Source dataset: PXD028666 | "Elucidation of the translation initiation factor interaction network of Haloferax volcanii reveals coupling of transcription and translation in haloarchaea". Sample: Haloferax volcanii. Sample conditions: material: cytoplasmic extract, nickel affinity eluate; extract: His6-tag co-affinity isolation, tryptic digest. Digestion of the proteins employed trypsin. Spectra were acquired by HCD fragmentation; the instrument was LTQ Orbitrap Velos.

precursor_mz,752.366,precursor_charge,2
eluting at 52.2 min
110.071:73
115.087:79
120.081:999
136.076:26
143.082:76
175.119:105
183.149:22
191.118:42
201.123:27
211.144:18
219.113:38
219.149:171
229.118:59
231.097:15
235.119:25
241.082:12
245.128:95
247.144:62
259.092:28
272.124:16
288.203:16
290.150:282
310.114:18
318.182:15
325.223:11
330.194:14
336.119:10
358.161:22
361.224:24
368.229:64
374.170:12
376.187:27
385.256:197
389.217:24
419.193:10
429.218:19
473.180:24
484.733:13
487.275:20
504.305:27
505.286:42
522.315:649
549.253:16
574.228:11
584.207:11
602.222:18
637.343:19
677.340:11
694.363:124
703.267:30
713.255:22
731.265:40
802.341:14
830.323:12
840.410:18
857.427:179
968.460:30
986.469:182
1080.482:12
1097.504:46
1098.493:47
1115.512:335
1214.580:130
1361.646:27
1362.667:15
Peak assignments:
m/z 175.119: y1
m/z 288.203: y2
m/z 385.256: y3
m/z 522.315: y4
m/z 637.343: y5
m/z 694.363: y6
m/z 857.427: y7
m/z 429.218: y7++
m/z 986.469: y8
m/z 1115.512: y9
m/z 1214.580: y10
m/z 1361.646: y11
m/z 143.082: b2
m/z 290.150: b3
m/z 389.217: b4
m/z 368.229: y3-NH3
m/z 504.305: y4-H2O
m/z 505.286: y4-NH3
m/z 677.340: y6-NH3
m/z 968.460: y8-H2O
m/z 484.733: y8-H2O++
m/z 1097.504: y9-H2O
m/z 1098.493: y9-NH3
m/z 549.253: y9-H2O++
m/z 115.087: a2
m/z 361.224: a4
m/z 183.149: PI-CO internal
m/z 191.118: AF-CO internal
m/z 201.123: VE-CO internal
m/z 211.144: PI internal
m/z 219.113: AF internal
m/z 219.149: FV-CO internal
m/z 229.118: VE internal
m/z 231.097: EE-CO internal
m/z 235.119: HP internal
m/z 241.082: EE-H2O internal
m/z 247.144: FV internal
m/z 259.092: EE internal
m/z 310.114: GDH internal
m/z 318.182: AFV internal
m/z 336.119: YGD internal
m/z 358.161: VEE internal
m/z 376.187: FVE internal
m/z 473.180: YGDH internal
m/z 110.071: immonium H
m/z 120.081: immonium F
m/z 136.076: immonium Y
First choice: AAFVEEYGDHPIR
Confidence: secure, 99%
Observed mass: 1502.717 Da